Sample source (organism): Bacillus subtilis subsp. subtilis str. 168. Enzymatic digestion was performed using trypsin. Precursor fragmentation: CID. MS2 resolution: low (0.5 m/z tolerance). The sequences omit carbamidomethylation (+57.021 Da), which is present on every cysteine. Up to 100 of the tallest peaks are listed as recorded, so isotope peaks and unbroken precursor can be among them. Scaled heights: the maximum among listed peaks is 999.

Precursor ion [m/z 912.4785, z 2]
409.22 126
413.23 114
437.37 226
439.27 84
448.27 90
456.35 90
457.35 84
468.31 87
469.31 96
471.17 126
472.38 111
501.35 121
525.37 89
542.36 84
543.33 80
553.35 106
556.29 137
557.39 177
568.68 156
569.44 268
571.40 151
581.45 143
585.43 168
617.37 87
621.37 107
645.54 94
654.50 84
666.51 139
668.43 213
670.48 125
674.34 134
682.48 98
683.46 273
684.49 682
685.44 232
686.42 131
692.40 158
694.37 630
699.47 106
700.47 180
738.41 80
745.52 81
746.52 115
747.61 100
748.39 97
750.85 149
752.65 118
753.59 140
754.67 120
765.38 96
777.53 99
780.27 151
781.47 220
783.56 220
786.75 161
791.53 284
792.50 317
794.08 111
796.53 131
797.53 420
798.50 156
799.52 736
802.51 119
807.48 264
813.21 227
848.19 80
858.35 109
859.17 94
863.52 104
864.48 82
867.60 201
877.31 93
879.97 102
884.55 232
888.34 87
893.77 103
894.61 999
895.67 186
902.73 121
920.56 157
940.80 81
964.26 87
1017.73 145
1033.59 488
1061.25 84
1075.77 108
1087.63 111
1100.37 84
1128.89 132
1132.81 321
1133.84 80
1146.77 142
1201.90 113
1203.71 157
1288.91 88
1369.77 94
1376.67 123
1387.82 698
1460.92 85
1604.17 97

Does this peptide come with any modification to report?
Yes. Modification entry: cyclisation to pyroglutamate on the N-terminus.

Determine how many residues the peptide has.
It contains 17 residues.

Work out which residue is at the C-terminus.
Lysine, symbol K.

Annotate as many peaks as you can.
448.27 → y4
807.48 → y7
920.56 → y8
1033.59 → y9
1132.81 → y10
1203.71 → y11
1387.82 → y13
694.37 → y13^2+
792.50 → y15^2+
437.37 → b4
621.37 → b6
791.53 → b8
1017.73 → b10
674.34 → b7-18 or y6-18
692.40 → b7 or y6
1133.84 → y10 M+1

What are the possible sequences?
1. (pyro)-QEPVPSAVILDMLETAK - 99%

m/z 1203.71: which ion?
m/z 1203.71, ion y11, the last 11 residues (AVILDMLETAK), charge 1+.

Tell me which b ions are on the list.
b4, b6, b8 and b10.